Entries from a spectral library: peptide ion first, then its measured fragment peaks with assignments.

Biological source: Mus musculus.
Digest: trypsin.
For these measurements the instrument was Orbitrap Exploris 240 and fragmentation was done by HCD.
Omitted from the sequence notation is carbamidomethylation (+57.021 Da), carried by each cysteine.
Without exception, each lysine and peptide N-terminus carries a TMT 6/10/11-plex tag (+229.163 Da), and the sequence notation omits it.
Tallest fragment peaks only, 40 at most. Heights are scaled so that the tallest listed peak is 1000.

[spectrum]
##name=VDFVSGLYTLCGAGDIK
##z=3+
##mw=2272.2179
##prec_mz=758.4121
Peak m/z,I(rel),annotation
834.455,1000,b6
947.539,806,b7
136.076,688,imm. Y
489.359,574,y2
376.275,570,y1
661.407,549,y4
789.466,490,y6
690.401,328,b4
949.490,294,y7
591.333,293,b3
1193.640,236,b9-H2O
230.170,215,tag ion
919.544,194,a7
732.444,190,y5
444.265,187,b2
1110.602,180,b8
777.434,180,b5
408.726,180,
604.386,175,y3
133.043,136,imm. C(cam)
247.107,135,int. YT-H2O
816.444,118,b6-H2O
218.059,106,int. CG
380.215,103,
1211.651,101,b9
289.096,94,int. CGA
1062.581,78,y8
606.328,73,
230.081,69,
265.118,65,int. YT
187.144,63,
474.273,58,
329.238,53,b1
639.868,52,
461.145,44,
1167.626,43,
345.704,43,
597.323,43,
360.191,42,
475.344,41,
Posterior probability: 0.99

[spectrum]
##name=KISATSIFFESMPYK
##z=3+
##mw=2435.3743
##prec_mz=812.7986
Peak m/z,I(rel),annotation
230.170,1000,tag ion
636.392,950,y3
120.081,739,imm. F
110.071,693,
376.276,591,y1
523.834,548,b6++
580.376,487,b7++
653.911,486,b8++
288.203,444,
175.119,341,
716.823,336,
136.076,327,imm. Y
716.319,323,
534.749,307,
571.368,293,b7-H2O++
227.103,255,
840.459,243,
651.799,241,
345.197,219,
512.263,212,
1467.784,196,
854.463,193,y5
248.180,193,
539.339,189,y2
762.986,188,
743.403,188,
159.092,186,
684.451,184,
566.377,161,
274.187,157,
420.732,155,
616.783,153,
514.828,147,b6-H2O++
343.254,137,
616.279,137,
480.819,136,
941.538,134,
169.097,133,
791.966,132,b10++
1337.791,130,
Posterior probability: 0.99